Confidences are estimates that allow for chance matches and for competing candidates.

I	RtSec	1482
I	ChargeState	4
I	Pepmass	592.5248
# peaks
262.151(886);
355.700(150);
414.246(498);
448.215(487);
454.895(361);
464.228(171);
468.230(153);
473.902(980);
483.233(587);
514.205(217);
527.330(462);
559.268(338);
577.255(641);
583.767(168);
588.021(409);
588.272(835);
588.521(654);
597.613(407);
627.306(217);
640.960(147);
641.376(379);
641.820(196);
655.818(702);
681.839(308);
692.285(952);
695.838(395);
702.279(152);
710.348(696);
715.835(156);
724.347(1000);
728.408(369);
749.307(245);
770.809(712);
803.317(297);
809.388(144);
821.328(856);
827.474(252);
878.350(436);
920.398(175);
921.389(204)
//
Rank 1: RVSALNSVHC[Carbamidomethyl]EH[Carbamidomethyl]VEDEGESR [0.45]; alternatively RVSALNSVHC[Carbamidomethyl]E[Carbamidomethyl]HVEDEGESR [0.25]
Observed mass: 2366.070 Da
Peak annotations, taking the likeliest candidate: y2 (262.151); b7-18^2+ (355.700); b4 (414.246); y4 (448.215); b12^3+ (483.233); y12^3+ (514.205); b5 (527.330); b14^3+ (559.268); y5 (577.255); precursor-18^4+ (588.021); precursor-17^4+ (588.272); precursor-17^4+ isotope (588.521); b15^3+ (597.613); b11^2+ (627.306); b6 (641.376); y6 (692.285); y11^2+ (702.279); b12-17^2+ (715.835); b12^2+ (724.347); b7 (728.408); y12^2+ (770.809); y7-18 (803.317); y7 (821.328); b8 (827.474); y8 (920.398)

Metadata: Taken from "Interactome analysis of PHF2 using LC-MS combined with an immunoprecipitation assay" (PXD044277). The specimen is from Homo sapiens. Conditions of this sample: strain: HepG2; material: cells; genotype: overexpression of Flag/SBP-tagged PHF2; extract: streptavidin affinity pull-down; treatment: bait: Flag/SBP-PHF2. Digested with trypsin. Fragment spectra were generated by HCD and measured on Q Exactive.